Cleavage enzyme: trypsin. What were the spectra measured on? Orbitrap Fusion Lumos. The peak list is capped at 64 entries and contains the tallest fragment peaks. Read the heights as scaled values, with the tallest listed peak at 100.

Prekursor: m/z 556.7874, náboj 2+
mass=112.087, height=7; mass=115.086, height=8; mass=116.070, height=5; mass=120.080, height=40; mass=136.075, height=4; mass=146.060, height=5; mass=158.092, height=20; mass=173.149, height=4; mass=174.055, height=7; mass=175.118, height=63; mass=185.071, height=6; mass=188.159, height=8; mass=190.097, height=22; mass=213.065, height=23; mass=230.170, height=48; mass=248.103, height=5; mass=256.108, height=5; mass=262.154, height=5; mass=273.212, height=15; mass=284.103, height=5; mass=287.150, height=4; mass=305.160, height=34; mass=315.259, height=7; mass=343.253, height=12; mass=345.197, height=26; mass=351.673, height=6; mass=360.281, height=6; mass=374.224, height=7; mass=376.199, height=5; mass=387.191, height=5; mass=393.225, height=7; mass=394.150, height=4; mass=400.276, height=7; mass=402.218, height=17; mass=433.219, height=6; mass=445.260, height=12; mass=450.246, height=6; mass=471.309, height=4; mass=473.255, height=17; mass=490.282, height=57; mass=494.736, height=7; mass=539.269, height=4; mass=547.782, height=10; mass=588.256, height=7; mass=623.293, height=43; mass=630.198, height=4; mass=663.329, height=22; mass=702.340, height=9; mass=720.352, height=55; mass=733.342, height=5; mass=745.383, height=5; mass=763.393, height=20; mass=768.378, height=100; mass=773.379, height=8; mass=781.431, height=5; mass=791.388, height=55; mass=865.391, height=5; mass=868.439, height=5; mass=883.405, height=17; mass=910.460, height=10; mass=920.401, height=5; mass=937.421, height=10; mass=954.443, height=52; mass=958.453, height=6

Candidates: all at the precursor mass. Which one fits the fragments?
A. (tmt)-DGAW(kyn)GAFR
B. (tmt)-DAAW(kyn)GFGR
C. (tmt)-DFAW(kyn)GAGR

A, namely (tmt)-DGAW(kyn)GAFR.

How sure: good
Matched peaks:
* 768.378 = y7
* 175.118 = y1
* 720.352 = b5
* 791.388 = b6
* 230.170 = cleaved tag
* 623.293 = y5-NH3
* 120.080 = immonium F
* 305.160 = y2-NH3
* 345.197 = b1
* 663.329 = b4
* 158.092 = y1-NH3
* 763.393 = a6
* 402.218 = b2
* 473.255 = b3
* 445.260 = a3
* 547.782 = prec-H2O^2+
* 702.340 = b5-H2O
* 773.379 = b6-H2O
* 374.224 = a2
* 393.225 = y3
* 112.087 = immonium R-NH3
* 433.219 = y4-NH3
* 450.246 = y4
* 376.199 = y3-NH3
* 248.103 = internal-W(kyn)G